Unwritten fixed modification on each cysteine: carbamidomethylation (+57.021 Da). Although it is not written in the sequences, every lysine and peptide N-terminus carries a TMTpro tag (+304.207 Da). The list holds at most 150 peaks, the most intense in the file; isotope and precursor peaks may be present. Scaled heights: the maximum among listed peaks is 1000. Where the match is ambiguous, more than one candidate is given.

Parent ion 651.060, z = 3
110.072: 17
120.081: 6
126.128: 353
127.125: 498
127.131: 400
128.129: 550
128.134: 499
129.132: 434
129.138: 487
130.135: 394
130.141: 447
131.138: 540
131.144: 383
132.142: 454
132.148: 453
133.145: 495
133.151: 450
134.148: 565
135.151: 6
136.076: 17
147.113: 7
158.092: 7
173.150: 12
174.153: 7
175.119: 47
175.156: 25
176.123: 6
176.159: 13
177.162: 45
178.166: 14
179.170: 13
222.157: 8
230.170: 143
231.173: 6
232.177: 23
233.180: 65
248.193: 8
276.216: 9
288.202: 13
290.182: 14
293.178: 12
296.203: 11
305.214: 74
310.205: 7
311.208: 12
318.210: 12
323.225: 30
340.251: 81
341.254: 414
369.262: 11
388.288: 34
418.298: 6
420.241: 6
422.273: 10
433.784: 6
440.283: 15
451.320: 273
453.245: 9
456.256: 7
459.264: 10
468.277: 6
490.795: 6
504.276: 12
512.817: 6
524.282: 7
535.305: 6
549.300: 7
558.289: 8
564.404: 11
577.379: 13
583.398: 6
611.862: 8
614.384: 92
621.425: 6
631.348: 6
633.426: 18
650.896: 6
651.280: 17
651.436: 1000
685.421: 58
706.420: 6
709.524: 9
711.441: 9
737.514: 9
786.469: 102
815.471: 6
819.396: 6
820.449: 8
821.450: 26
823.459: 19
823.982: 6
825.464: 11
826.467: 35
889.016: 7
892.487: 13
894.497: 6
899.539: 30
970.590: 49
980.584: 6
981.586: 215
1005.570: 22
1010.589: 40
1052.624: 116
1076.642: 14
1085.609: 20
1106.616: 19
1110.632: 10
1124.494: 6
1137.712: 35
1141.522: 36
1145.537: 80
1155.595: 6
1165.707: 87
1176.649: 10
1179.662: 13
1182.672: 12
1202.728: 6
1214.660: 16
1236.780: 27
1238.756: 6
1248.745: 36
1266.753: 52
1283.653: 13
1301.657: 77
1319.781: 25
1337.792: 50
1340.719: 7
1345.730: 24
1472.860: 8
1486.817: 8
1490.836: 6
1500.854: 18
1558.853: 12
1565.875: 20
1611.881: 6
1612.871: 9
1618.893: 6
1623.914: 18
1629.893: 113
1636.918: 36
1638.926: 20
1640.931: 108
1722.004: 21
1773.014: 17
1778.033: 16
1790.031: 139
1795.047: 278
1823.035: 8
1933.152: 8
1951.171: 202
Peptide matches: {"KEDAITAYK": 0.99}
Mods: only the fixed ones
Formula: C70[13C]21H150N14[15N]6O25
Cleavages seen: 8 of 8
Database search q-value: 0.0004
From protein: Polymerase delta-interacting protein 3 isoform X1 (POLDIP3, A0A9F2WC30)
Protein positions: 339-347
Observed mass: 1950.158 Da
Order taken from the database: none
Peak assignments: 126.13 reporter ion | 127.13 reporter ion | 127.13 reporter ion | 128.13 reporter ion | 128.13 reporter ion | 129.13 reporter ion | 129.14 reporter ion | 130.14 reporter ion | 130.14 reporter ion | 131.14 reporter ion | 131.14 reporter ion | 132.14 reporter ion | 132.15 reporter ion | 133.15 reporter ion | 133.15 reporter ion | 134.15 reporter ion | 135.15 reporter ion | 136.08 imm Y | 305.21 cleaved tag | 369.26 b1++ | 433.78 b2++ | 451.32 y1 | 614.38 y2 | 685.42 y3 | 709.52 a1 | 737.51 b1 | 786.47 y4 | 970.59 y6 | 981.59 b3 | 1052.62 b4 | 1085.61 y7 | 1137.71 a5 | 1165.71 b5 | 1214.66 y8 | 1238.76 a6 | 1248.75 b6-H2O | 1266.75 b6 | 1319.78 b7-H2O | 1337.79 b7 | 1472.86 a8 | 1500.85 b8 | 1951.17 p

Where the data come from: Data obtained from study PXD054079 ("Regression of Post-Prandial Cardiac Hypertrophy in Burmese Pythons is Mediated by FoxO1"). The sample material stems from Python bivittatus. Conditions of this sample: material: heart ventricle tissue; mixed: pooled feeding timepoints (TMT multiplex). The protease here was trypsin. MS used: Q Exactive HF-X. Fragments with a clear isotope pattern were recalculated as singly charged ions.